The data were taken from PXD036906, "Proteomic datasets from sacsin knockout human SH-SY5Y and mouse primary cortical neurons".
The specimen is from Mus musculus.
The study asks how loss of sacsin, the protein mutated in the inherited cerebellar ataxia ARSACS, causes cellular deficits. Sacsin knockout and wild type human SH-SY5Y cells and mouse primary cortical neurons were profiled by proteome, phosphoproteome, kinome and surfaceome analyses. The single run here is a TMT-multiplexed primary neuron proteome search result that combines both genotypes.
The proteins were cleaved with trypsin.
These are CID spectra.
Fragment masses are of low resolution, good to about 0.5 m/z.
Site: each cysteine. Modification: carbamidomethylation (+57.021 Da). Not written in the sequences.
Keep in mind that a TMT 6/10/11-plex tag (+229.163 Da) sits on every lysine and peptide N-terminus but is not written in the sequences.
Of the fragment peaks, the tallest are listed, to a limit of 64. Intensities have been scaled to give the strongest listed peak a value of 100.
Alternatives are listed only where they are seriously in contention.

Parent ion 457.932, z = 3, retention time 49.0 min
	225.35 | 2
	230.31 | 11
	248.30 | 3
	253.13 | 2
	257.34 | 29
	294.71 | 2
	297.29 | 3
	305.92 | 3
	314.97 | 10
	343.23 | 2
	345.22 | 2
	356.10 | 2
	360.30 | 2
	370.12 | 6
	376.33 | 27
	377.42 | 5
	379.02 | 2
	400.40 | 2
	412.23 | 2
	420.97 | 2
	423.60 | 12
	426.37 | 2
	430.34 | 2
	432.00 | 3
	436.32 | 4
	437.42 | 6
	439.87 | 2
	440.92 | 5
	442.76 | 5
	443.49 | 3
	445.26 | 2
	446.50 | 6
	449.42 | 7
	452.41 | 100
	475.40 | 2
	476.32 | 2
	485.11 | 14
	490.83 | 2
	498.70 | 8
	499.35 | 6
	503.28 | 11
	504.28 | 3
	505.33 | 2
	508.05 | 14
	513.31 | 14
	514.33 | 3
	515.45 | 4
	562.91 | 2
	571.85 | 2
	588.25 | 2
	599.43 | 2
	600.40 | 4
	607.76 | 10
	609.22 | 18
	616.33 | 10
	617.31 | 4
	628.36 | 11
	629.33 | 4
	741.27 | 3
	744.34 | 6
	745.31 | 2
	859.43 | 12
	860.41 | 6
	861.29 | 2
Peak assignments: y2++ = 257.34, y3++ = 314.97, b1 = 343.23, y1 = 376.33, y1 isotope = 377.42, b5++ = 430.34, b6++ = 498.70, b2 = 503.28, b2 isotope = 504.28, y2 = 513.31, y2 isotope = 514.33, y6++ = 515.45, b3 = 616.33, b3 isotope = 617.31, y3 = 628.36, y3 isotope = 629.33, b4 = 744.34, b4 isotope = 745.31, b5 = 859.43, b5 isotope = 860.41
Possible sequences: {"ICLQDHK": 0.99}
Formula: C54[13C]8H104N14[15N]2O16S | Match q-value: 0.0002 | Protein match: CUB and sushi domain-containing protein 1 (Csmd1, Q923L3) | Protein positions: 2719-2725 | Order taken from the database: none